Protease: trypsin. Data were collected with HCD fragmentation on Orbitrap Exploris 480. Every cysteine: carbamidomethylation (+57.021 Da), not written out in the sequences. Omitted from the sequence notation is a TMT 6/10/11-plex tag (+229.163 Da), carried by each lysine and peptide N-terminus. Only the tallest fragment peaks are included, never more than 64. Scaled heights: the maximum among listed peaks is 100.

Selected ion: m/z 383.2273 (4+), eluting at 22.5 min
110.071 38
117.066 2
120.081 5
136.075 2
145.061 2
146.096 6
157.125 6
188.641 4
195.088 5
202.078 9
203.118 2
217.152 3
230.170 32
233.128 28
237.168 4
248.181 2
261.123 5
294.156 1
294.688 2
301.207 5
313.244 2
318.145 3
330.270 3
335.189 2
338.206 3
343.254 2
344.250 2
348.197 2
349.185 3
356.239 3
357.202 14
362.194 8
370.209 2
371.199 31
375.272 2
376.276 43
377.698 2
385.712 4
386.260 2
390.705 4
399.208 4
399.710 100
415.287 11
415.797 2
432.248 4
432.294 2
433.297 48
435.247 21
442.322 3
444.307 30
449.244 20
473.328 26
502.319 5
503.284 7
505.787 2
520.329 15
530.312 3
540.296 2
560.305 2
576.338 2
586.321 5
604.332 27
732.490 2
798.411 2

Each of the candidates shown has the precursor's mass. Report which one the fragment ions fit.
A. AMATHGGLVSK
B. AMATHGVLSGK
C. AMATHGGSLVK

Answer: B

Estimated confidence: very strong, 99%
Peak labels:
* 110.071 = immonium H
* 117.066 = internal SG-CO
* 145.061 = internal SG
* 188.641 = y1++
* 195.088 = internal HG
* 217.152 = y2++
* 230.170 = intact tag
* 294.156 = internal HGV
* 301.207 = b1
* 362.194 = b5-H2O++
* 371.199 = b5++
* 376.276 = y1
* 390.705 = b6-H2O++
* 399.710 = b6++
* 415.287 = y2-H2O
* 432.248 = b2
* 433.297 = y2
* 449.244 = b7++
* 502.319 = y3-H2O
* 503.284 = b3
* 505.787 = b8++
* 520.329 = y3
* 540.296 = b9-H2O++
* 576.338 = a4
* 586.321 = b4-H2O
* 604.332 = b4
* 798.411 = b6